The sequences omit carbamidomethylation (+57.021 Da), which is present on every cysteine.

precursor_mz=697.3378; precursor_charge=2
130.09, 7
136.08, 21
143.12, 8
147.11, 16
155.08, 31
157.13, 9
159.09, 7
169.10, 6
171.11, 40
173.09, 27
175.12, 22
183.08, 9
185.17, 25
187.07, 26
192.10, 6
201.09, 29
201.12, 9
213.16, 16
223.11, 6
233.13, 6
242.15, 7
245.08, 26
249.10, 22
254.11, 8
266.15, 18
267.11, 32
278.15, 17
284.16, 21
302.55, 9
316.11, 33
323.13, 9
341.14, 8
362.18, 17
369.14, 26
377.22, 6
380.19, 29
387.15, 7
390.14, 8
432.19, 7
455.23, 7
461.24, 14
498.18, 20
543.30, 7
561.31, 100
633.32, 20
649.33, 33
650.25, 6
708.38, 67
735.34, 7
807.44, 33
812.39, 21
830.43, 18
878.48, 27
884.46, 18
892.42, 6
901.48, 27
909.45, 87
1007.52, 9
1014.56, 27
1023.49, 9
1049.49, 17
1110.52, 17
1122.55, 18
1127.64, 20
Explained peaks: 147.11 [y1], 278.15 [y2], 377.22 [y3], 561.31 [y5], 708.38 [y6], 807.44 [y7], 878.48 [y8], 1007.52 [y9], 1122.55 [y10], 201.09 [b2], 387.15 [b4], 130.09 [y1-NH3], 543.30 [y5-H2O], 183.08 [b2-H2O], 254.11 [b3-H2O], 369.14 [b4-H2O], 498.18 [b5-H2O], 173.09 [a2], 266.15 [int PSV-H2O], 284.16 [int PSV], 316.11 [int ADE]
Peptide call: EAADEAVFPSVMK [99%]
Chemical formula: C61H96N14O21S; Share of listed intensity explained: 40%; Backbone bonds with an ion: 10 of 12; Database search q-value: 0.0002; Protein: Eukaryotic translation initiation factor 5B (KK1_027609, A0A151S6W5); Residues: 937-949; Observed mass: 1392.661 Da; Residues whose order the peaks leave open: E1-A2, P9-S10

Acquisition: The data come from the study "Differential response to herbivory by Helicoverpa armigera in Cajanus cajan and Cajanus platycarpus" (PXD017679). Taxonomy: Cajanus cajan. Sample conditions: material: leaf. Digest: trypsin. Source instrument: Q Exactive HF.